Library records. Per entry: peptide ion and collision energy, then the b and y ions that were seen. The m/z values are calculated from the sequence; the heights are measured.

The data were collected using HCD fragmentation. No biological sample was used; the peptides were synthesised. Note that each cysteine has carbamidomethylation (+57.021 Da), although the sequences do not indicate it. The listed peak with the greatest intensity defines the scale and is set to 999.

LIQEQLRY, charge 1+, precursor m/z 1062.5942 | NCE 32
227.175 : 220 <b2>
338.182 : 210 <y2>
355.234 : 739 <b3>
451.266 : 240 <y3>
484.277 : 599 <b4>
579.325 : 999 <y4>
612.335 : 549 <b5>
708.367 : 260 <y5>
725.419 : 290 <b6>
881.520 : 899 <b7>

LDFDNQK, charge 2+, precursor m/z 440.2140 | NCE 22
147.113 : 20 <y1>
229.118 : 509 <b2>
275.171 : 10 <y2>
326.158 : 80 <y5^2>
376.187 : 20 <b3>
389.214 : 80 <y3>
491.214 : 10 <b4>
504.241 : 160 <y4>
651.310 : 999 <y5>
766.337 : 789 <y6>

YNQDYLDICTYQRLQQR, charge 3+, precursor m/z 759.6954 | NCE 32
175.119 : 200 <y1>
278.114 : 320 <b2>
303.178 : 40 <y2>
350.714 : 20 <y5^2>
406.172 : 50 <b3>
431.236 : 40 <y3>
496.275 : 30 <y7^2>
521.199 : 70 <b4>
544.320 : 50 <y4>
546.799 : 70 <y8^2>
626.814 : 260 <y9^2>
683.356 : 999 <y10^2>
740.870 : 849 <y11^2>
797.412 : 759 <y12^2>
878.944 : 879 <y13^2>
936.457 : 729 <y14^2>
1000.486 : 430 <y15^2>
1057.508 : 140 <y16^2>

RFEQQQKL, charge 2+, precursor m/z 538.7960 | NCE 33
132.102 : 30 <y1>
260.197 : 350 <y2>
281.143 : 50 <b4^2>
304.177 : 160 <b2>
345.172 : 100 <b5^2>
388.255 : 40 <y3>
409.201 : 20 <b6^2>
433.219 : 380 <b3>
473.249 : 30 <b7^2>
561.278 : 599 <b4>
689.337 : 839 <b5>
817.395 : 999 <b6>
945.490 : 60 <b7>

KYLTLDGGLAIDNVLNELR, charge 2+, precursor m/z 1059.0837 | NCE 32
175.119 : 239 <y1>
288.203 : 206 <y2>
292.166 : 185 <b2>
405.250 : 261 <b3>
506.297 : 98 <b4>
531.289 : 152 <y4>
619.381 : 141 <b5>
644.373 : 163 <y5>
734.408 : 250 <b6>
848.451 : 87 <b8>
857.484 : 836 <y7>
961.535 : 98 <b9>
972.511 : 402 <y8>
1032.572 : 119 <b10>
1085.595 : 423 <y9>
1156.632 : 576 <y10>
1269.716 : 239 <y11>
1326.738 : 271 <y12>
1374.726 : 76 <b13>
1383.759 : 999 <y13>
1498.786 : 684 <y14>
1611.870 : 467 <y15>
1712.918 : 402 <y16>
1826.002 : 163 <y17>
1989.065 : 98 <y18>

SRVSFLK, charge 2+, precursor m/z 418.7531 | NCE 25
147.113 : 549 <y1>
244.140 : 20 <b2>
260.197 : 110 <y2>
343.209 : 10 <b3>
407.265 : 10 <y3>
430.241 : 60 <b4>
494.297 : 20 <y4>
577.309 : 759 <b5>
593.366 : 60 <y5>
690.393 : 999 <b6>

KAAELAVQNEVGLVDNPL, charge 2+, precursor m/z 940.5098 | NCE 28
229.155 : 999 <y2>
271.176 : 10 <b3>
343.198 : 90 <y3>
400.219 : 20 <b4>
458.225 : 40 <y4>
513.303 : 60 <b5>
527.780 : 30 <b10^2>
557.293 : 20 <y5>
577.314 : 10 <b11^2>
584.340 : 90 <b6>
605.825 : 70 <b12^2>
662.367 : 60 <b13^2>
670.377 : 10 <y6>
683.409 : 160 <b7>
711.901 : 20 <b14^2>
727.398 : 30 <y7>
769.415 : 20 <b15^2>
811.467 : 60 <b8>
826.436 : 40 <b16^2>
874.963 : 10 <b17^2>
925.510 : 40 <b9>
1054.553 : 70 <b10>
1153.621 : 120 <b11>
1210.643 : 50 <b12>
1323.727 : 60 <b13>
1422.795 : 40 <b14>
1537.822 : 10 <b15>
1651.865 : 20 <b16>

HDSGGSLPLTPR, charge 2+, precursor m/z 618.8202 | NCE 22
175.119 : 20 <y1>
253.093 : 999 <b2>
272.172 : 120 <y2>
340.125 : 150 <b3>
373.219 : 70 <y3>
397.147 : 50 <b4>
454.168 : 40 <b5>
531.764 : 20 <b11^2>
541.200 : 70 <b6>
550.291 : 30 <y11^2>
583.356 : 390 <y5>
654.284 : 230 <b7>
696.440 : 70 <y6>
783.472 : 50 <y7>
840.494 : 50 <y8>
864.421 : 40 <b9>
897.515 : 210 <y9>
965.469 : 80 <b10>
984.547 : 839 <y10>
1099.574 : 390 <y11>

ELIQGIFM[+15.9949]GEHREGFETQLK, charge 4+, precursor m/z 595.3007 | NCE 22
243.134 : 130 <b2>
575.607 : 261 <y14^3>
632.309 : 999 <y16^3>
674.995 : 825 <y17^3>
712.690 : 434 <y18^3>
750.384 : 87 <y19^3>
862.907 : 43 <y14^2>

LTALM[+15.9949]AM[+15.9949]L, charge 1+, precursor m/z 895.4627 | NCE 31
215.139 : 206 <b2>
279.137 : 940 <y2>
286.176 : 823 <b3>
350.174 : 896 <y3>
399.260 : 779 <b4>
497.210 : 984 <y4>
546.296 : 999 <b5>
610.294 : 441 <y5>
617.333 : 984 <b6>
764.368 : 264 <b7>

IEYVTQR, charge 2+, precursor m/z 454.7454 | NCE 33
175.119 : 120 <y1>
243.134 : 270 <b2>
303.178 : 40 <y2>
404.225 : 240 <y3>
406.197 : 20 <b3>
503.294 : 240 <y4>
666.357 : 999 <y5>
795.400 : 420 <y6>

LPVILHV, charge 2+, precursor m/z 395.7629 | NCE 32
118.086 : 80 <y1>
211.144 : 500 <b2>
255.145 : 999 <y2>
310.213 : 370 <b3>
337.223 : 130 <b6^2>
368.229 : 310 <y3>
423.297 : 180 <b4>
481.313 : 190 <y4>
580.382 : 240 <y5>

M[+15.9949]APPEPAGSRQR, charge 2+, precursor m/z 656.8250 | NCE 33
175.119 : 48 <y1>
219.080 : 36 <b2>
303.178 : 24 <y2>
316.133 : 36 <b3>
386.215 : 169 <y7^2>
450.736 : 12 <y8^2>
499.262 : 60 <y9^2>
542.228 : 36 <b5>
547.789 : 999 <y10^2>
583.307 : 60 <y11^2>
771.422 : 144 <y7>
997.517 : 72 <y9>
1094.570 : 48 <y10>
1138.531 : 12 <b11>